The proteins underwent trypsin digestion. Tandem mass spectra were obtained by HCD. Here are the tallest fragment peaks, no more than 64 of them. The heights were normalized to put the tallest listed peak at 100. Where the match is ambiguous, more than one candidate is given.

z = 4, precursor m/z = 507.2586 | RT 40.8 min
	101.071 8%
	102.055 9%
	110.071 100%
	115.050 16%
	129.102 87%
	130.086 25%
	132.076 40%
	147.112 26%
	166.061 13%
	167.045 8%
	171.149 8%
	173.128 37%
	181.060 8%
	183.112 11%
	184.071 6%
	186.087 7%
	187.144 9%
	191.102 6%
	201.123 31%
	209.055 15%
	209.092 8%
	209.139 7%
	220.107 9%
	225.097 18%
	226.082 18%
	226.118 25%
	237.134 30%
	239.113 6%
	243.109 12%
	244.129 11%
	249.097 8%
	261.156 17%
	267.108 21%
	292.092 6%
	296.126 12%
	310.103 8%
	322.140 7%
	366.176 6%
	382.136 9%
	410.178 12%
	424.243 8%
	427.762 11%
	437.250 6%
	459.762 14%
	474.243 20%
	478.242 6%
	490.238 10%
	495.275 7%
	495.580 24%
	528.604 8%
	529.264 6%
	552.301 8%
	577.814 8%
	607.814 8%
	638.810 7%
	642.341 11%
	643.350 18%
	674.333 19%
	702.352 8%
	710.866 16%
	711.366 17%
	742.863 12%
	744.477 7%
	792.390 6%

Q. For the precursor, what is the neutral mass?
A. The calculation (m/z − 1.00728) × 4 returns 2025.005 Da.

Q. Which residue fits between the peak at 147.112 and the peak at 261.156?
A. The gap amounts to 114.044; the matching residue is asparagine (N) at residue mass 114.043.

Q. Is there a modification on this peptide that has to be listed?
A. Yes. What should be reported: oxidation on M15.

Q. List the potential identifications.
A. NQTVVHEDNAAIRGM[Oxidation]INK (99%)

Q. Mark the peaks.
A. [(147.112, "y1"), (261.156, "y2"), (424.243, "y7 2+"), (459.762, "y8 2+"), (495.275, "y9 2+"), (552.301, "y10 2+"), (674.333, "y12 2+"), (742.863, "y13 2+"), (495.580, "y13 3+"), (792.390, "y14 2+"), (528.604, "y14 3+"), (243.109, "b2"), (129.102, "y1-H2O"), (130.086, "y1-NH3"), (244.129, "y2-NH3"), (427.762, "y8-CH4SO 2+"), (642.341, "y12-CH4SO 2+"), (710.866, "y13-CH4SO 2+"), (225.097, "b2-H2O"), (226.082, "b2-NH3"), (366.176, "internal VHE"), (382.136, "internal HED"), (437.250, "internal TVVH"), (101.071, "imm(Q)"), (102.055, "imm(E)"), (110.071, "imm(H)"), (711.366, "y13-CH4SO 2+ isotope")]

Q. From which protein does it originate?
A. Large ribosomal subunit protein uL30 (rpmD, P19947), residues 32 to 49.

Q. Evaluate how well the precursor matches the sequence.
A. Compared with the calculated m/z (507.2588), the error amounts to -0.4 ppm.

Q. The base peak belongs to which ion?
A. The signal at m/z 110.071 corresponds to imm(H), namely the immonium ion of histidine.